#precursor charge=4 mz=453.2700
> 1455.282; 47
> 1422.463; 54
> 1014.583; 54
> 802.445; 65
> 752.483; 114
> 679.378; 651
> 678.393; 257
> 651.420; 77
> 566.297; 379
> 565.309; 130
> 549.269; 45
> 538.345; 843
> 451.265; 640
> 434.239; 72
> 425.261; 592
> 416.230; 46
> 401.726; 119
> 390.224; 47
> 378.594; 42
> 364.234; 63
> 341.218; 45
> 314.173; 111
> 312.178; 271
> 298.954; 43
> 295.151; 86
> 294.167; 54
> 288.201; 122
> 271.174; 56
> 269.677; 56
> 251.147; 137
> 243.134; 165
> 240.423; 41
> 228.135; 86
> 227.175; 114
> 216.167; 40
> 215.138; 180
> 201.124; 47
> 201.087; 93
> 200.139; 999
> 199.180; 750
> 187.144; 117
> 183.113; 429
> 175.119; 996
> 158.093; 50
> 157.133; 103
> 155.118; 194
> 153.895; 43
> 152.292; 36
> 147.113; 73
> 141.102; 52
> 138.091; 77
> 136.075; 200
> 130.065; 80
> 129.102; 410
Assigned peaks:
| m/z | ion |
|---|---|
| 158.093 | y1-NH3 |
| 175.119 | y1 |
| 199.180 | a2 |
| 227.175 | b2 |
| 269.677 | y4++ |
| 294.167 | y2-H2O |
| 295.151 | y2-NH3 |
| 312.178 | y2 |
| 314.173 | int. LEA |
| 364.234 | int. IIH |
| 425.261 | y3 |
| 538.345 | y4 |
| 752.483 | y6 |
| 1014.583 | y8 |
Proposed peptide: ILEAIKQFDTIIIHR [99%]
Chemical formula: C84H140N22O22
Precursor mass error: -0.2 ppm
Intensity explained: 39%
Protein match: Bifunctional oligoribonuclease and PAP phosphatase nrnA (nrnA, A0A0B6AU59)
Protein positions: 5-19
Residues whose order the peaks leave open: E3-Q7, F8-D9, T10-I11

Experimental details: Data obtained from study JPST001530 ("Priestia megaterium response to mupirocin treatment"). The biological source of the sample is Priestia megaterium NBRC 15308 = ATCC 14581. The sample: strain: NBRC 15308 (ATCC 14581). The peptides result from digestion with trypsin. Which instrument? Q Exactive.